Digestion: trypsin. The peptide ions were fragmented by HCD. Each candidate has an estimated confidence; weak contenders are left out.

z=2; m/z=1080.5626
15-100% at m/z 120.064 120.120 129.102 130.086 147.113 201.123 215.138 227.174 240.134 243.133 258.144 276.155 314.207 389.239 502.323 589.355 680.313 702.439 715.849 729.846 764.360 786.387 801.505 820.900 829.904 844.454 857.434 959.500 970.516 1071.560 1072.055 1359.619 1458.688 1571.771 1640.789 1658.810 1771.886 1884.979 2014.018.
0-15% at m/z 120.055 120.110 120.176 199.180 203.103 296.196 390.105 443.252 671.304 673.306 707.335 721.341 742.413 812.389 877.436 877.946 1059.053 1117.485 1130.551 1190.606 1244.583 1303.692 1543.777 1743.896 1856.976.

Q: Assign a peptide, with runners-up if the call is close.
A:
#1 IETELRDIC(cam)NDVLSLLEK (prob. 0.99)

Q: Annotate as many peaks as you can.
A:
680.313	b11^2
389.239	y3
589.355	y5
1359.619	b11
276.155	y2
258.144	y2-18
147.113	y1
729.846	b12^2
820.900	b14-18^2
1072.055	p-17^2
1571.771	b13
1458.688	b12
129.102	y1-18
243.133	b2
502.323	y4
702.439	y6
801.505	y7
1771.886	b15
959.500	y16^2
1071.560	p-18^2
844.454	y14^2
1884.979	b16
970.516	b8
130.086	y1-17
1658.810	b14
857.434	b7
829.904	b14^2
201.123	int(LS)
215.138	a2
1640.789	b14-18
227.174	int(LL)
314.207	int(LSL)
786.387	b13^2
2014.018	b17
1190.606	y10
1130.551	b9
1743.896	a15
671.304	b11-18^2
1244.583	b10
1543.777	a13
296.196	int(LSL-18)
742.413	b6
877.436	b15-18^2
390.105	int(C(cam)ND)
1303.692	y11
443.252	int(SLLE)
199.180	int(LL-28)
1856.976	a16

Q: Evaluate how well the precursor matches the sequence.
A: From the calculated m/z, 1080.5645, an error of -1.7 ppm follows.

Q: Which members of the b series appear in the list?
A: b2, b6, b7, b8, b9, b10, b11, b12, b13, b14, b15, b16 and b17.